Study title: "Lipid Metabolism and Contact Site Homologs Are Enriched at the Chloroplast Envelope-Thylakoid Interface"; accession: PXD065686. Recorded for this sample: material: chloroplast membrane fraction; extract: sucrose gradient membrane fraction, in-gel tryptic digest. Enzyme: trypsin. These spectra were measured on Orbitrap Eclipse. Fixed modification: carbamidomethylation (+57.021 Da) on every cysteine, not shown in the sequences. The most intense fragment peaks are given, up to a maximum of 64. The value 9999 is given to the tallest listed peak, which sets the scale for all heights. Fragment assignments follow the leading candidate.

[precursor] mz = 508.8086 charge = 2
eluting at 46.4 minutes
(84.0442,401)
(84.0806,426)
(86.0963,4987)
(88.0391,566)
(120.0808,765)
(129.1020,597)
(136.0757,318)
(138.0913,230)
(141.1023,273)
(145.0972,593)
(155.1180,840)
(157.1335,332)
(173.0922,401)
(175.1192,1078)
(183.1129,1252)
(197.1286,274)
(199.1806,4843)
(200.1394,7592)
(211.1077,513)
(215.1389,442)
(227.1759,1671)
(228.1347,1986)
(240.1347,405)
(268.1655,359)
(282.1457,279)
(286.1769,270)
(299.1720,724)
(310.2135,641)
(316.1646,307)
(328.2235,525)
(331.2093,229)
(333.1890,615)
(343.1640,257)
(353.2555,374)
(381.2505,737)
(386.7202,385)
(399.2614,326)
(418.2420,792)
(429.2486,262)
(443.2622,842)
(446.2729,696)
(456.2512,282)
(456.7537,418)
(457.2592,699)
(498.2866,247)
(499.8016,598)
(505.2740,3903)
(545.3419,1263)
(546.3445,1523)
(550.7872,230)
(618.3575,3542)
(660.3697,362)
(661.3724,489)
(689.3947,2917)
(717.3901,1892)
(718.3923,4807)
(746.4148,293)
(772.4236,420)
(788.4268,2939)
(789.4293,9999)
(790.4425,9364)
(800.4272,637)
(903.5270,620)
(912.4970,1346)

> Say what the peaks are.
86.0963 immonium L/I; 145.0972 internal-TA-CO; 173.0922 internal-TA; 175.1192 y1; 197.1286 internal-LT-H2O; 199.1806 a2; 215.1389 internal-LT; 227.1759 b2; 268.1655 internal-LTA-H2O; 286.1769 internal-LTA; 310.2135 b3-H2O; 328.2235 b3; 331.2093 y3; 381.2505 b4-H2O; 386.7202 y8-H2O 2+; 399.2614 b4; 418.2420 y4; 443.2622 y9-H2O 2+; 499.8016 p-H2O 2+; 505.2740 y5; 618.3575 y6; 689.3947 y7; 790.4425 y8; 903.5270 y9

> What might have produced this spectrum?
LLTAISSGVR, 0.99
Likely interfering peptide: NLAGDVIGTR (2+, m/z 508.28): 228.1347 b2; 299.1720 b3; 333.1890 y3; 446.2729 y4; 545.3419 y5; 660.3697 y6; 717.3901 y7; 788.4268 y8